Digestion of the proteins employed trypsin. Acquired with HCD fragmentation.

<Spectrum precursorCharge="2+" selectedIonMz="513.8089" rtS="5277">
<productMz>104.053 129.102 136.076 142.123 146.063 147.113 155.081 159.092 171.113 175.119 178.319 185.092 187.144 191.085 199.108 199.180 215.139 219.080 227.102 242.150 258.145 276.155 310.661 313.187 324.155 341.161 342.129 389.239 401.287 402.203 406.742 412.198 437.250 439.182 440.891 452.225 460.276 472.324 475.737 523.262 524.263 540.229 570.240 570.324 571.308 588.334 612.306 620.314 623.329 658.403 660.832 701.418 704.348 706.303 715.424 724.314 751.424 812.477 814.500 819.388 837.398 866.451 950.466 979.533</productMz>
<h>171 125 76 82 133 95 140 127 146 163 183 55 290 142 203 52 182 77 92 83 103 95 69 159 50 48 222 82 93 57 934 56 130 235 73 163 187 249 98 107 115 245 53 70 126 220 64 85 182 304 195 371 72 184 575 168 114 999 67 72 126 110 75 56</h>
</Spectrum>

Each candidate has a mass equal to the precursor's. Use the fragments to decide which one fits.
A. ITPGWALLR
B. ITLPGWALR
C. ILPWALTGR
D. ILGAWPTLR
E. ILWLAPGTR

Choose A, ITPGWALLR. b and y ions with a match: 8 for A, 4 for B, 1 for C, 1 for D and 1 for E.

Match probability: 0.99
Fragment ions:
- immonium W, 159.092
- y1, 175.119
- a2, 187.144
- b2, 215.139
- internal-PGW, 341.161
- y3, 401.287
- y7++, 406.742
- internal-PGWA, 412.198
- y4, 472.324
- y5, 658.403
- y6, 715.424
- y7, 812.477
Another precursor seems to contribute: TPPEDPSIIQAIEK (3+, m/z 513.28): y1 147.113, b2 199.108, y2 276.155, y3 389.239, y4 460.276, b5 540.229, y5 588.334, y6 701.418, b7 724.314, y7 814.500, b8 837.398